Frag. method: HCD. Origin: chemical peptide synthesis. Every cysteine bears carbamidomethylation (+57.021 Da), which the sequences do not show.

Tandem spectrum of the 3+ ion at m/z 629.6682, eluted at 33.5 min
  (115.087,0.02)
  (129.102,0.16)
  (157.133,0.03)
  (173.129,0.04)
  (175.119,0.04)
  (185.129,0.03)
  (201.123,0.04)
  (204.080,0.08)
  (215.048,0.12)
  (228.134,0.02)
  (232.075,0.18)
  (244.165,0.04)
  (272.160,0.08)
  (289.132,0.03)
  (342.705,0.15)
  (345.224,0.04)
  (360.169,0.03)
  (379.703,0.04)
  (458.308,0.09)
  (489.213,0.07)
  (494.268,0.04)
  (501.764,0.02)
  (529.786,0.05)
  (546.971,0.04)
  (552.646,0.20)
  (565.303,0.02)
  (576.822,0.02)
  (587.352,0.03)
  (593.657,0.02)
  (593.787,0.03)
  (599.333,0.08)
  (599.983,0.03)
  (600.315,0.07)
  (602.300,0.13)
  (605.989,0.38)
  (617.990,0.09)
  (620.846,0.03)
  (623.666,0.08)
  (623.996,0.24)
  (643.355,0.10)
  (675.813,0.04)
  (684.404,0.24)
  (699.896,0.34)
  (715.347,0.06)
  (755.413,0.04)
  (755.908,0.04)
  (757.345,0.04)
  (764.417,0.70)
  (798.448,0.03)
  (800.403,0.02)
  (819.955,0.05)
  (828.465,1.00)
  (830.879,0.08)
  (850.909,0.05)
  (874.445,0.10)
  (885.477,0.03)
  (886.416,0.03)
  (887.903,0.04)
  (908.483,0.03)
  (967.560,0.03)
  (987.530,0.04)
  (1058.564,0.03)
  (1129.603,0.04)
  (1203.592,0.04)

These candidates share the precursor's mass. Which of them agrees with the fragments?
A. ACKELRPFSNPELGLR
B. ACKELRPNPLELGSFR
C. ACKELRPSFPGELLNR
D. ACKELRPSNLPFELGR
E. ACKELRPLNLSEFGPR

Candidate A. Compare the matched b and y ions: 24 for A, 13 for B, 14 for C, 14 for D and 13 for E.

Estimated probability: 0.99
Peak labels:
175.119 y1
204.080 a2
232.075 b2
289.132 int. CK
342.705 y6(2+)
345.224 y3
360.169 b3
379.703 b6(2+)
458.308 y4
489.213 b4
501.764 b8(2+)
552.646 y14(3+)
565.303 y10(2+)
587.352 y5
593.787 b10-NH3(2+)
602.300 b5
605.989 y15(3+)
623.666 p-H2O(3+)
623.996 p-NH3(3+)
643.355 y11(2+)
684.404 y6
699.896 y12(2+)
715.347 b12(2+)
755.413 y13-H2O(2+)
755.908 y13-NH3(2+)
764.417 y13(2+)
798.448 y7
800.403 b14(2+)
819.955 y14-NH3(2+)
828.465 y14(2+)
885.477 y8
908.483 y15(2+)
1129.603 y10
1203.592 b10